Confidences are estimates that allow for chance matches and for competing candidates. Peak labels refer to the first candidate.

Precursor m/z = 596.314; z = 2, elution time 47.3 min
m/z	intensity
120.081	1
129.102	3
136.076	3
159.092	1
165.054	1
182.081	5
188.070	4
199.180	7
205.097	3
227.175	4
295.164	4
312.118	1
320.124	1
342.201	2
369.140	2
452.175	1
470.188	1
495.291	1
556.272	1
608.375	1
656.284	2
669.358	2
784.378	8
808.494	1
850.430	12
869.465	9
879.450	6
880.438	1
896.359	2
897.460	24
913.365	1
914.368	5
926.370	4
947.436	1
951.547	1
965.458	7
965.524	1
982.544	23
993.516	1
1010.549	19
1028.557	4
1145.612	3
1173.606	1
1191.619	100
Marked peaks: [(1191.619, "prec"), (897.460, "b7"), (982.544, "a8"), (1010.549, "b8"), (869.465, "a7"), (784.378, "b6"), (879.450, "b7-H2O"), (182.081, "y1"), (295.164, "y2"), (136.076, "imm. Y"), (369.140, "b3"), (656.284, "b5"), (993.516, "b8-NH3"), (880.438, "b7-NH3"), (951.547, "y7")]
Sequences that fit:
1. [Gln->pyro-Glu]-QEQMRKILY - high
Monoisotopic mass: 1190.6118 Da
Neutral mass: 1190.613 Da

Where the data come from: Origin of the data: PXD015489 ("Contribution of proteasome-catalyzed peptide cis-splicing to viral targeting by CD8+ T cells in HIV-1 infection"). Origin (species): Homo sapiens. Conditions of this sample: strain: C8166; material: T cell line cells; treatment: uninfected; extract: HLA class I-bound peptides (W6/32 immunoprecipitation). The peptides under study were measured in the absence of a protease digestion step. Instrument | Orbitrap Fusion Lumos.